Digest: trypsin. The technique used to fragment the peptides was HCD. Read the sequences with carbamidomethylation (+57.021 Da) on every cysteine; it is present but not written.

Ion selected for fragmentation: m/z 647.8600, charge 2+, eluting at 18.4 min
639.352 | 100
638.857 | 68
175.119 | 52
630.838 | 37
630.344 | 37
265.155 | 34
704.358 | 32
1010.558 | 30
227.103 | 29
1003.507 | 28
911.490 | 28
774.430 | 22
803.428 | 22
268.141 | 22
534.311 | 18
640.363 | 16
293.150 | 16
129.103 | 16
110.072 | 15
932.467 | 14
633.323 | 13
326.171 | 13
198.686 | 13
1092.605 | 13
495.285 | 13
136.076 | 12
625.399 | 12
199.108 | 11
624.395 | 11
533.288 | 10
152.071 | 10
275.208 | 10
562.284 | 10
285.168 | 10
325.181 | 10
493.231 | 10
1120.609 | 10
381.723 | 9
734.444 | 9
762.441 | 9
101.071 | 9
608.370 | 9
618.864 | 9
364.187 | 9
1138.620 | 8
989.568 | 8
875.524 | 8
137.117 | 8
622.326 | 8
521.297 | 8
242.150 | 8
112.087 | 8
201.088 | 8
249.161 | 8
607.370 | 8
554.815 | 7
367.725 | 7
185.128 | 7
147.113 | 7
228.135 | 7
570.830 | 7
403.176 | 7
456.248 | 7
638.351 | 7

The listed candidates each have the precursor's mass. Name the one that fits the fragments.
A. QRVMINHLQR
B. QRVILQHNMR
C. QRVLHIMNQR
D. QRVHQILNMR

D fits best. b and y ions matched to peaks: 6 for A, 9 for B, 6 for C and 15 for D.

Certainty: very high
Ions assigned: a1 (101.071), H immonium (110.072), R-NH3 immonium (112.087), y1 (175.119), int LN (228.135), int QI (242.150), b2-NH3 (268.141), b2 (285.168), b5++ (325.181), b6++ (381.723), y3-NH3 (403.176), y7++ (456.248), b8++ (495.285), b4 (521.297), y4 (533.288), p-H2O++ (638.857), p-NH3++ (639.352), a6 (734.444), b6 (762.441), y6 (774.430), b7 (875.524), y7 (911.490), b8 (989.568), y8 (1010.558), a9 (1092.605), b9 (1120.609)